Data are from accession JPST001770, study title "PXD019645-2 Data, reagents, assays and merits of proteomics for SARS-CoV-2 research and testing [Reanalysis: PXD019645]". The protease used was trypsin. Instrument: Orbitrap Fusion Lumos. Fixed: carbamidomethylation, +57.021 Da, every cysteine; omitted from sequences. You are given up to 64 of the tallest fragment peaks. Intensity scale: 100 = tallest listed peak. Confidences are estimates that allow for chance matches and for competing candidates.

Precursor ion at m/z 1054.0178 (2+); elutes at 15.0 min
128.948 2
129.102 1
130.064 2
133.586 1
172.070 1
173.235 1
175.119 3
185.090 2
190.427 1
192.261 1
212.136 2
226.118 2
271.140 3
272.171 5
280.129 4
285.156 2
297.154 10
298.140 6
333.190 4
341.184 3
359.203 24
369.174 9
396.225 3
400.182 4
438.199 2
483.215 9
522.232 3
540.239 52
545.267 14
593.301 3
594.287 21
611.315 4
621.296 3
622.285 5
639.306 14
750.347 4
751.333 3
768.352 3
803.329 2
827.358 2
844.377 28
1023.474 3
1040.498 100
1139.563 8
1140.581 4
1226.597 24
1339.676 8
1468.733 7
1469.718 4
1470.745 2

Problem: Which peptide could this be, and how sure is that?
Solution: [Gln->pyro-Glu]-QSVANGVEISVPVPSDADSPR
Estimated probability: 0.99

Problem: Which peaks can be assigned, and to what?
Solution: int. NG (172.07), y(1) (175.12), int. PS (185.09), int. NGV (271.14), y(2) (272.17), b(3)-H2O (280.13), int. VAN (285.16), b(3) (298.14), a(4) (341.18), y(3) (359.20), b(4) (369.17), int. NGVE (400.18), b(5) (483.22), b(6)-H2O (522.23), b(6) (540.24), y(5) (545.27), a(7) (611.32), b(7)-H2O (621.30), b(7)-NH3 (622.29), b(7) (639.31), b(8)-H2O (750.35), b(8) (768.35), y(8)-NH3 (827.36), y(8) (844.38), y(10)-NH3 (1023.47), y(10) (1040.50), y(11) (1139.56), y(12) (1226.60), y(13) (1339.68), y(14) (1468.73)